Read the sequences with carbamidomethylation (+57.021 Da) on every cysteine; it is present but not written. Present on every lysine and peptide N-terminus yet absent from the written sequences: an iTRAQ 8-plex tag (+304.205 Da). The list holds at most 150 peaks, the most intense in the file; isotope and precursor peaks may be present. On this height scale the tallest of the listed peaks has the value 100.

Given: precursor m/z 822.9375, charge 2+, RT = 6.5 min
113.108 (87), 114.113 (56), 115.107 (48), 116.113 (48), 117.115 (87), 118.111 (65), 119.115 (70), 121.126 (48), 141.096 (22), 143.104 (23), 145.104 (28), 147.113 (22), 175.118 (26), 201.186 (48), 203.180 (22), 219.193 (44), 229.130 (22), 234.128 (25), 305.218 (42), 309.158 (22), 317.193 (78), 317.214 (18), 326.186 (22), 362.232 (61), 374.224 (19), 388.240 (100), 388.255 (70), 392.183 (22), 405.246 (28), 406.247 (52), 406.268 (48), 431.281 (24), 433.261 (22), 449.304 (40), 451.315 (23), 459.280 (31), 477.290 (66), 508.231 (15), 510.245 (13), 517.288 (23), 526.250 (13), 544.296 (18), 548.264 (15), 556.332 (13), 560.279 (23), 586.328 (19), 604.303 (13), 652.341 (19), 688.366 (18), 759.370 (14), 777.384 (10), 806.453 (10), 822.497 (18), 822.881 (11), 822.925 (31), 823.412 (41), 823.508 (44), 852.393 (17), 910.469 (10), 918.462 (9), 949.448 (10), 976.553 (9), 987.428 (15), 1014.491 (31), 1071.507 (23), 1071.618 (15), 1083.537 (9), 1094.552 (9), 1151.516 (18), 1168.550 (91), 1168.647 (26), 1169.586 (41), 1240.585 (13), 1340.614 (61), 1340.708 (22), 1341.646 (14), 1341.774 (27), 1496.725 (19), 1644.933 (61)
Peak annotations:
175.118 y1+ +R
317.193 y3+ +AA
560.279 y6+ +AGD
759.370 y8+ +AQ
1014.491 y11+ +PGT
1071.507 y12+ +G
1168.550 y13+ +P
477.290 b2+ +TA
229.130 y2-NH3+
1151.516 y13-NH3+
459.280 b2-H2O+
556.332 b3-H2O+
449.304 a2+
822.925 precursor++
113.108 tag reporter
114.113 tag reporter
115.107 tag reporter
116.113 tag reporter
117.115 tag reporter
118.111 tag reporter
119.115 tag reporter
Ranking:
1) TAPGPGTAQAGDAAR	secure
Modifications: only the fixed ones
Molecular formula: C61[13C]7H113N22[15N]O24
Matched intensity: 39%
Bond coverage: 7 of 14
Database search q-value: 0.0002
Measured neutral mass: 1643.860 Da
Order taken from the database: T1-A2, P5-T7, A8-Q9, A10-D12

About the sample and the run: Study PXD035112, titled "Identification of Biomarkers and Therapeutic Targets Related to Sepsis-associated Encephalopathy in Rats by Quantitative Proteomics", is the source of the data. Organism of origin: Rattus norvegicus. The sample: strain: Sprague-Dawley; material: whole brain tissue; time: 24 h after surgery; mixed groups: cecal ligation and puncture sepsis and sham surgery. The protease here was trypsin. Measured on TripleTOF 5600.